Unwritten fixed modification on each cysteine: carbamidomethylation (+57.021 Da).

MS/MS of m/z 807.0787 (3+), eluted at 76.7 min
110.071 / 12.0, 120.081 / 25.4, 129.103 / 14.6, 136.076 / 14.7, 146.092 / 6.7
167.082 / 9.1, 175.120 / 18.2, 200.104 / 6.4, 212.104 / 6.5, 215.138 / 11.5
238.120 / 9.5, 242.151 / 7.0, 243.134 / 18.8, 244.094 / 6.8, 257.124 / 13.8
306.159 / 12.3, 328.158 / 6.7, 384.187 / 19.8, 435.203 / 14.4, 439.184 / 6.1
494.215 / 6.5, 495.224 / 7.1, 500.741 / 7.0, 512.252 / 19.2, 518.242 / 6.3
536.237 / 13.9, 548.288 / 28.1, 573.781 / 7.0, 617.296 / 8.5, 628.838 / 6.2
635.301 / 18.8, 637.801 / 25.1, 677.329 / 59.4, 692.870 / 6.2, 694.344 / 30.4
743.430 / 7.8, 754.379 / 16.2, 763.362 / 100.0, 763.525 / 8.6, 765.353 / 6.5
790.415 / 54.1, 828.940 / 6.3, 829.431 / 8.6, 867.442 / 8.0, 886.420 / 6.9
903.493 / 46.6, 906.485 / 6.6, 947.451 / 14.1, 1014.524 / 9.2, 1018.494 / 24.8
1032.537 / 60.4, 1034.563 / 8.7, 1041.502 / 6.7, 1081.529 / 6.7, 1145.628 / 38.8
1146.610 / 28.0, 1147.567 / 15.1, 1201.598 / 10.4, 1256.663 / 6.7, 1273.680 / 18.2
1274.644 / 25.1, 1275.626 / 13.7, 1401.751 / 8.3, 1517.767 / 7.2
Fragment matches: 175.120 is y1; 306.159 is y2; 435.203 is y3; 548.288 is y4; 677.329 is y5; 790.415 is y6; 903.493 is y7; 1032.537 is y8; 1145.628 is y9; 1273.680 is y10; 1401.751 is y11; 828.940 is y14 2+; 536.237 is b5; 635.301 is b6; 763.362 is b7; 947.451 is b9; 1018.494 is b10; 1014.524 is y8-H2O; 1256.663 is y10-NH3; 628.838 is y10-NH3 2+; 692.870 is y11-NH3 2+; 617.296 is b6-H2O; 200.104 is AQ internal; 215.138 is LE-CO internal; 242.151 is QL internal; 243.134 is LE internal; 257.124 is QQ internal; 384.187 is QPSA internal; 439.184 is PPED internal
Interpretation: PPPEDVQPSAQQLELLELEMR [almost certain, 99%]
Formula: C105H171N27O36S
Calculated mass: 2418.2101 Da
Intensity explained: 61%
Bonds covered: 15 of 20
Protein match: Caspase activity and apoptosis inhibitor 1 (CAAP1, Q9H8G2)
Location: 324-344
Species: Homo sapiens
Cleavage: one end was not made by the enzyme

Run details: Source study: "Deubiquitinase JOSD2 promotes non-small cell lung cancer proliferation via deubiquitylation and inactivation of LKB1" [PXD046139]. Derived from Homo sapiens. Experimental condition: material: cell lysate affinity pull-down. For digestion, trypsin was used. Instrument used: Q Exactive Plus. Fragmentation used: HCD.